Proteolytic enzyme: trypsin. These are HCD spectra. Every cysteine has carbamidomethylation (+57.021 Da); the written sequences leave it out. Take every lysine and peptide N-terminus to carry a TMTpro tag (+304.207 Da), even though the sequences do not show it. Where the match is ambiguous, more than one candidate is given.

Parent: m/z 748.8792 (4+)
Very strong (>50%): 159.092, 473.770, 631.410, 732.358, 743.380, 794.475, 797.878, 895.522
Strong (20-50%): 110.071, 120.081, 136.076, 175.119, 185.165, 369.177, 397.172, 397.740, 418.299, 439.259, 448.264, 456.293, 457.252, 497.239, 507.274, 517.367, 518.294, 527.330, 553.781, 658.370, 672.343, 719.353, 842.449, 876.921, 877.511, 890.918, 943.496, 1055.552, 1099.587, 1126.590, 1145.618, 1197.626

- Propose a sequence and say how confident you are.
  SDPDHHIIEDMWLGVTVASQGPAGR
Posterior probability: 0.99
Other possibilities: none

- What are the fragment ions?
  110.071 immonium H; 159.092 immonium W; 175.119 y1; 457.252 y5; 497.239 b6++; 507.274 b2; 553.781 b7++; 672.343 y7; 719.353 b4; 732.358 b10++; 743.380 y8; 797.878 b11++; 842.449 y9; 890.918 b12++; 943.496 y10; 1099.587 y12

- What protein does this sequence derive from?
  Integrin alpha-3 (Itga3, Q62470, Mus musculus), residues 112 to 136.

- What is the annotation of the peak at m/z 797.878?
  Identity of m/z 797.878: b11++ - the first 11 residues (SDPDHHIIEDM), charge 2+.

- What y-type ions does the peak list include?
  y1, y5, y7, y8, y9, y10 and y12.

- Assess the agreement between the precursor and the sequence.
  +1.5 ppm, based on a calculated m/z of 748.8781.